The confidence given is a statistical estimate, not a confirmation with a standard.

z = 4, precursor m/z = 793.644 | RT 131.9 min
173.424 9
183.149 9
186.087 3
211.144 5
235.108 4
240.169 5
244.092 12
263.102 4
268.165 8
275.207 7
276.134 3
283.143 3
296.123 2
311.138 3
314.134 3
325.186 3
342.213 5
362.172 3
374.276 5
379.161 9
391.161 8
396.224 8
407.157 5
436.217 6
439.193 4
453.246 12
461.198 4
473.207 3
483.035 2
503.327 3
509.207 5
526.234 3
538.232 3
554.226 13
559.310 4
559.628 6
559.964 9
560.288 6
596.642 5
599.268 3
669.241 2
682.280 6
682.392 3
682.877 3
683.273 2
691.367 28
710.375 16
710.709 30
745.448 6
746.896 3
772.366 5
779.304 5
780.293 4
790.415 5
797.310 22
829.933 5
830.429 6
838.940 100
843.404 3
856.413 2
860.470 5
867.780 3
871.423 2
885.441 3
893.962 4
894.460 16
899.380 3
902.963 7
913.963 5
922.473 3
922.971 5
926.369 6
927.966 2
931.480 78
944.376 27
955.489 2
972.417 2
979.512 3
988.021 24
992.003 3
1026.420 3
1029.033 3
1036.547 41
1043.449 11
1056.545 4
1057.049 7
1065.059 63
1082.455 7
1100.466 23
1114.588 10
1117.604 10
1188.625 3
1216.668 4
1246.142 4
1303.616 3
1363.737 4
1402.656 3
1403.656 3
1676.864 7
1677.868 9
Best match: AGDYFQDFVGPLGQPSEFVKEDLEEVKK [very strong]
Chemical formula: C145H215N33O47 | Explained intensity: 85% | Bond coverage: 21 of 27 | Neutral mass: 3170.547 Da | Stretches of unproven order: A1-D3, K20-E21, L23-E25
Ion assignments:
838.94  y14++
931.48  y16++
1065.06  y19++
1036.55  y18++
710.71  y19+++ M+1
691.37  y18+++
944.38  b8+
988.02  y17++
1100.47  b10+
797.31  b7+
710.38  y19+++
894.46  y15-NH3++
554.23  b5+
244.09  b3+
1043.45  b9+
1117.60  y9+
1114.59  y20++
559.96  y14+++ M+1
183.15  internal PL-CO
379.16  a4+
1677.87  y14+ M+1
391.16  internal FQD
396.22  internal PLGQ
268.17  internal GPL
1676.86  y14+
1082.46  b10-H2O+
275.21  y2+
1057.05  y19-NH3++ M+1
902.96  y15++
559.63  y14+++
745.45  y6+
682.28  b6+
926.37  b8-H2O+
830.43  y14-NH3++
922.97  y16-NH3++
790.42  y13++
779.30  b7-H2O+
407.16  b4+
829.93  y14-H2O++
860.47  y7+
374.28  y3+
211.14  internal PL
893.96  y15-H2O++
780.29  b7-NH3+
235.11  internal DF-CO
263.10  internal DF
559.31  y9++
1056.55  y19-NH3++
1216.67  y10+
439.19  internal YFQ
1363.74  y11+
283.14  internal YF-CO
276.13  internal FQ
186.09  internal GQ
362.17  internal DFV
311.14  internal YF
922.47  y24+++
1026.42  b9-NH3+
979.51  y17-NH3++
746.90  y12++
538.23  internal FQDF
325.19  internal GPLG
314.13  internal PSE
296.12  internal PSE-H2O

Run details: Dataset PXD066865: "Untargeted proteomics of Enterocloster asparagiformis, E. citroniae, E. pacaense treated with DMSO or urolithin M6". Digest: trypsin. MS/MS acquired on Orbitrap Fusion.